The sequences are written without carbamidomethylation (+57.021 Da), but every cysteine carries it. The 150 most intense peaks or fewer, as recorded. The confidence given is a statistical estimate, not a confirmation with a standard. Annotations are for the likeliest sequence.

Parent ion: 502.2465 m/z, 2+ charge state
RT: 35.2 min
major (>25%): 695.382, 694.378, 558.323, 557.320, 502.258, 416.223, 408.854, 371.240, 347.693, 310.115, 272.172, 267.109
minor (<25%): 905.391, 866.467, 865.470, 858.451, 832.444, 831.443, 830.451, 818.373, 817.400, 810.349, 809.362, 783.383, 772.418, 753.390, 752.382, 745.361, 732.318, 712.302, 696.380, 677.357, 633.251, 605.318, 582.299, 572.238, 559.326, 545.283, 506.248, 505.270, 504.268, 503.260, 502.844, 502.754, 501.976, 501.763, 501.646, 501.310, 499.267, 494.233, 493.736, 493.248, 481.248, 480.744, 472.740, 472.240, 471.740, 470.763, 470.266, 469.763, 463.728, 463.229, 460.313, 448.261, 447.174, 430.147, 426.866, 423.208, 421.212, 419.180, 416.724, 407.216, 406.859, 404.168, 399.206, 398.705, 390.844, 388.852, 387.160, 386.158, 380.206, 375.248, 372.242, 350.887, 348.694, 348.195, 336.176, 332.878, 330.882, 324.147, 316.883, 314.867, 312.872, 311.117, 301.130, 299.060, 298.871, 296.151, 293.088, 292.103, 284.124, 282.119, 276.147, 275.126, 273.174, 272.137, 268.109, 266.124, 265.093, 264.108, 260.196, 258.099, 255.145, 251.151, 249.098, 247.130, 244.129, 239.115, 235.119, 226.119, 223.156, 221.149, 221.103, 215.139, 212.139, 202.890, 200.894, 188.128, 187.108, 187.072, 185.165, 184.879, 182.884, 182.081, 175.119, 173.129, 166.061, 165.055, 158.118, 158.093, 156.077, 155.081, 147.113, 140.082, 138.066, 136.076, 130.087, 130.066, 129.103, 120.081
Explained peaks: 175.119 = y1; 272.172 = y2; 371.240 = y3; 557.320 = y4; 694.378 = y5; 347.693 = y5++; 831.443 = y6; 416.223 = y6++; 310.115 = b2; 447.174 = b3; 633.251 = b4; 732.318 = b5; 158.093 = y1-NH3; 255.145 = y2-NH3; 677.357 = y5-NH3; 292.103 = b2-H2O; 282.119 = a2; 419.180 = a3; 493.736 = prec-NH3++; 247.130 = int(HH-CO); 275.126 = int(HH); 296.151 = int(HW-CO); 324.147 = int(HW); 273.174 = y2 isotope; 311.117 = b2 isotope; 348.195 = y5++ isotope; 348.694 = y5++ 2nd isotope; 372.242 = y3 isotope; 416.724 = y6++ isotope; 494.233 = prec-NH3++ isotope; 558.323 = y4 isotope; 559.326 = y4 2nd isotope; 695.382 = y5 isotope; 696.380 = y5 2nd isotope; 832.444 = y6 isotope
Sequence: (+43.01)-EHHWVPR (confident, 99%)
Formula: C45H62N16O11
Calculated mass: 1002.4784 Da
Error: +0.0 ppm
Share of listed intensity explained: 45%
Neutral mass: 1002.478 Da
Order not shown by the fragments: none

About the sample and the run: Sampled organism(s): Homo sapiens. Experimental condition: run type: fraction series; strain: HEK293; material: cells; dose: 250 µg peptide; fraction: 05. Enzyme used for proteolysis: trypsin. The data were collected using HCD fragmentation.